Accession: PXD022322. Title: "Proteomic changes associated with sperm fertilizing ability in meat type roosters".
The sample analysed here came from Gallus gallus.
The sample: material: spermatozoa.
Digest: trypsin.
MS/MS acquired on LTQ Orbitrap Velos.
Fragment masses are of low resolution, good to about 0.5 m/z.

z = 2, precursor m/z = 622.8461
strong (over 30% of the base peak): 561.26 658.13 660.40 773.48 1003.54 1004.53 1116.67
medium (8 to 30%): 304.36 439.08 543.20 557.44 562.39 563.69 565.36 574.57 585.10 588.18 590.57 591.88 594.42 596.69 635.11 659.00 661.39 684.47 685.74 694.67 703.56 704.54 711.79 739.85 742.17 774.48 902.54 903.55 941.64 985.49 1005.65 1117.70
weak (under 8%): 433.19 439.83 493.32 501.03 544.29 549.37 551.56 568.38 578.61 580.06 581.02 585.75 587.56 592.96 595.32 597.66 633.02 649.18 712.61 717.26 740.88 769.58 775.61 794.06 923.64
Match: KITELVQEER, confident
PTMs: none; Molecular formula: C53H93N15O19; Mass error: +0.3 ppm; From protein: NME/NM23 family member 8 (NME8, A0A1D5PUV4); Organism: Gallus gallus; Neutral mass: 1243.678 Da; Residues the ladder does not order: E9-R10
Peaks accounted for: 1003.54 y(8), 660.40 y(5), 1004.53 y(8) M+1, 1116.67 y(9), 773.48 y(6), 561.26 y(4), 902.54 y(7), 1117.70 y(9) M+1, 304.36 y(2), 941.64 b(8), 562.39 y(4) M+1, 684.47 b(6), 774.48 y(6) M+1, 557.44 a(5), 661.39 y(5) M+1, 903.55 y(7) M+1, 568.38 b(5)-NH3, 433.19 y(3), 493.32 y(8)-H2O^2, 923.64 b(8)-H2O